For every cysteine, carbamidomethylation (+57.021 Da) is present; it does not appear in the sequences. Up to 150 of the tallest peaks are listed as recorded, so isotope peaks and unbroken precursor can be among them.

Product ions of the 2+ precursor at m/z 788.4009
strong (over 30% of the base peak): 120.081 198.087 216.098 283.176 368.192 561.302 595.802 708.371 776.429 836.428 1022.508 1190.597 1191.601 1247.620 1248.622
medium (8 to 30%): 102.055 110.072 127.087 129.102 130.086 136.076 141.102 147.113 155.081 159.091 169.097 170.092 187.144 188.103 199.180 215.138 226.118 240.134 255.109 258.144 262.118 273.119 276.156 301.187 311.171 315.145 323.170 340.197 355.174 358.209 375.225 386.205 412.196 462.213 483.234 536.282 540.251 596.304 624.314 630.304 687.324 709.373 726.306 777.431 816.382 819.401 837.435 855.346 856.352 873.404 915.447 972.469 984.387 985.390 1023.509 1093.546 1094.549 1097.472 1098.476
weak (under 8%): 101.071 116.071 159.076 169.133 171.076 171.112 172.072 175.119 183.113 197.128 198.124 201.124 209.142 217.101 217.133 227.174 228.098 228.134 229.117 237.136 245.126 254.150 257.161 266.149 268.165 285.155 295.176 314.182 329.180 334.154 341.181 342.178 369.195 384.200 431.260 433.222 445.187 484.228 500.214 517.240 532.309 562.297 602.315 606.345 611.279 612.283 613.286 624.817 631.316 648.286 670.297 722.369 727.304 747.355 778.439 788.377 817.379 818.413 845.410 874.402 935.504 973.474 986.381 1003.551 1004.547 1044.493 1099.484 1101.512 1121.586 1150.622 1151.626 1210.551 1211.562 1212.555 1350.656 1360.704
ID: GGTLGPAWQFWVEK 99%
Modifications: none; Formula: C76H106N18O19; Mass error: -0.6 ppm; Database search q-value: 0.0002
Assignments:
Q immonium	101.071
E immonium	102.055
F immonium	120.081
int(GP-CO)	127.087
y1-H2O	129.102
y1-NH3	130.086
int(PA-CO)	141.102
y1	147.113
int(GP)	155.081
int(GT)	159.076
W immonium	159.091
int(PA)	169.097
int(LG)	171.112
int(TL-CO)	187.144
a3	188.103
int(TL-H2O)	197.128
b3-H2O	198.087
int(VE-CO)	201.124
int(TL)	215.138
b3	216.098
b3 iso1	217.101
int(GPA)	226.118
int(VE)	229.117
y2-H2O	258.144
int(LGP)	268.165
y2	276.156
a4	301.187
b4-H2O	311.171
int(WQ)	315.145
b4	329.180
int(FW)	334.154
int(PAW)	355.174
a5	358.209
b5-H2O	368.192
b5-H2O iso1	369.195
y3	375.225
b5	386.205
int(GPAW)	412.196
int(FWV)	433.222
int(WQF)	462.213
int(PAWQ)	483.234
b7-H2O	536.282
y4	561.302
y9^2	595.802
y9^2 iso1	596.304
y10^2	624.314
y10^2 iso1	624.817
int(PAWQF)	630.304
y5	708.371
y5 iso1	709.373
int(PAWQFW)	816.382
int(PAWQFW) iso1	817.379
y6-H2O	818.413
y6-NH3	819.401
y6	836.428
y6 iso1	837.435
y7	1022.508
y7 iso1	1023.509
y8	1093.546
y8 iso1	1094.549
y9	1190.597
y9 iso1	1191.601
y10	1247.620
y10 iso1	1248.622
y11	1360.704

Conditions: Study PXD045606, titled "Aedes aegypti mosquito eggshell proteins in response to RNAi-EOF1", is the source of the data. Taxonomy: Aedes aegypti aegypti. Aedes aegypti females were injected with dsRNA against eggshell organizing factor 1 (EOF1) or a firefly luciferase control, then blood fed. Eggshells from mature follicles were isolated and their proteins compared by proteomics to find proteins changed by EOF1 knockdown. Sample conditions: material: eggshell from mature ovarian follicles; extract: 6 M guanidine hydrochloride extraction, gel band; time: 4 days after blood meal. Protease for the digest: trypsin. Spectrometer: Q Exactive Plus.